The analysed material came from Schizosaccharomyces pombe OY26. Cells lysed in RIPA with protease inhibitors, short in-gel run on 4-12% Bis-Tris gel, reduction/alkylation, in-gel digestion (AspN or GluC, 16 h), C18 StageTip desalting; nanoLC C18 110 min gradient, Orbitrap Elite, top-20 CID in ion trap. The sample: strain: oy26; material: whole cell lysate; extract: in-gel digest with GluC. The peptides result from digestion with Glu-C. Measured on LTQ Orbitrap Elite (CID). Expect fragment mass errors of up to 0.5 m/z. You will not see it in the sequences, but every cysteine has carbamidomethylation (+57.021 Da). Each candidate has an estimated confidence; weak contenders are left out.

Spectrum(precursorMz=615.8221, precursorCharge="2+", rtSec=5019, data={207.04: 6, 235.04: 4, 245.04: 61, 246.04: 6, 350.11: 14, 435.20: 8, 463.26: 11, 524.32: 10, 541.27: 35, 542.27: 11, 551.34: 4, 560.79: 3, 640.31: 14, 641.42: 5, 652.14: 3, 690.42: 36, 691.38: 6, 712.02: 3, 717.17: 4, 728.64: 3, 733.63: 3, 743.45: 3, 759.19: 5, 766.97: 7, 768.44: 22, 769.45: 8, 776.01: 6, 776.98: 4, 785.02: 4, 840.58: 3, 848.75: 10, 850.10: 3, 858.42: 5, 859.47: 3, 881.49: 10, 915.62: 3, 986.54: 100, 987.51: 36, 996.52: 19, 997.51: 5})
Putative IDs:
#1 SFDIKVPAGAPE [secure]
Modified residues: none; Chemical formula: C56H87N13O18; Calculated monoisotopic mass: 1229.6292 Da; Error: +0.4 ppm; Cleavages seen: 8 of 11; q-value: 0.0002; Measured neutral mass: 1229.630 Da; Order taken from the database: S1-F2, P7-A8, P11-E12
Peak identities:
m/z 207.04: a2
m/z 235.04: b2
m/z 245.04: y2
m/z 350.11: b3
m/z 435.20: a4
m/z 463.26: b4
m/z 541.27: y6
m/z 542.27: y6+i
m/z 640.31: y7
m/z 641.42: y7+i
m/z 690.42: b6
m/z 691.38: b6+i
m/z 768.44: y8
m/z 840.58: b8-H2O
m/z 858.42: b8
m/z 859.47: b8+i
m/z 881.49: y9
m/z 915.62: b9
m/z 986.54: b10
m/z 987.51: b10+i
m/z 996.52: y10
m/z 997.51: y10+i